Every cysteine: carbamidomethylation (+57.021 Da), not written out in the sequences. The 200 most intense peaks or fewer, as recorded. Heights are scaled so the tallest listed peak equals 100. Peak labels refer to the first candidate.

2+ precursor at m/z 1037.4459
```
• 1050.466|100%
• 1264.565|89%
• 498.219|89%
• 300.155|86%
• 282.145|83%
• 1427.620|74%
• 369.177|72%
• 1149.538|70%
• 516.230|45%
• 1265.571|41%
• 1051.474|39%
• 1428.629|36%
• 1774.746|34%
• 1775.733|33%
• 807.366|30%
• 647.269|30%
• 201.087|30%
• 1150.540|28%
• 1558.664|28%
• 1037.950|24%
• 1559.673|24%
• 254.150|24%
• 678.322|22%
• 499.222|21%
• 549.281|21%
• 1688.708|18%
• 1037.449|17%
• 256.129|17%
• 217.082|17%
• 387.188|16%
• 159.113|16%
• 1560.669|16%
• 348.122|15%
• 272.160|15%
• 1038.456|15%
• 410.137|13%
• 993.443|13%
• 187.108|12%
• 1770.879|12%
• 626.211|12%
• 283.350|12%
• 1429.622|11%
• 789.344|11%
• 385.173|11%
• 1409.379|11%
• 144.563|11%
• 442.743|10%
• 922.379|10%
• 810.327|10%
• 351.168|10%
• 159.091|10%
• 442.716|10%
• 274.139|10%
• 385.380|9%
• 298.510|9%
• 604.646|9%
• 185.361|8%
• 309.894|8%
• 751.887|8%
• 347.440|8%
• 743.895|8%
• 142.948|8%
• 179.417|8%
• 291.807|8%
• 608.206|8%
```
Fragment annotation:
y4	549.28
y5 +E	678.32
y6 +E	807.37
y7 +W	993.44
y8 +G	1050.47
y9 +V	1149.54
y10 +D	1264.57
y11 +Y	1427.62
y12 +M	1558.66
y14 +SE	1774.75
b2 +[Acetyl]-AS	201.09
b3 +V	300.16
b4 +S	387.19
b5 +E	516.23
b6 +M	647.27
b7 +Y	810.33
b3-18	282.15
b4-18	369.18
b5-18	498.22
a3	272.16
precursor^2	1037.45
internal SV-28	159.11
internal SV	187.11
internal SE	217.08
internal SVS-18	256.13
internal SVS	274.14
internal SEM	348.12
internal MYD	410.14
immonium W	159.09
b5-18 M+1	499.22
precursor^2 M+1	1037.95
precursor^2 M+2	1038.46
y8 M+1	1051.47
y9 M+1	1150.54
y10 M+1	1265.57
y11 M+1	1428.63
y11 M+2	1429.62
y12 M+1	1559.67
y12 M+2	1560.67
Possible peptides:
* [Acetyl]-ASVSEMYDVGWEEMRDK (very strong, 99%)
Mods: acetylation on the N-terminus | Molecular formula: C88H132N22O32S2 | Precursor mass error: -2.3 ppm | Bond coverage: 12 of 16 | Residues the ladder does not order: A1-S2, M14-K17

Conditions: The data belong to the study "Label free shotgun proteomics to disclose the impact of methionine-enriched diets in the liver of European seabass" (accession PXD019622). The sample analysed here came from Dicentrarchus labrax. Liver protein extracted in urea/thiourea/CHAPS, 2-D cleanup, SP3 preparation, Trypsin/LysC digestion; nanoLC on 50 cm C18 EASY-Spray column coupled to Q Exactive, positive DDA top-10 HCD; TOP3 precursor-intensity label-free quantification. Sample details: material: liver; time: 85 days of feeding. The proteins were cleaved with trypsin. The peptides were measured on Q Exactive.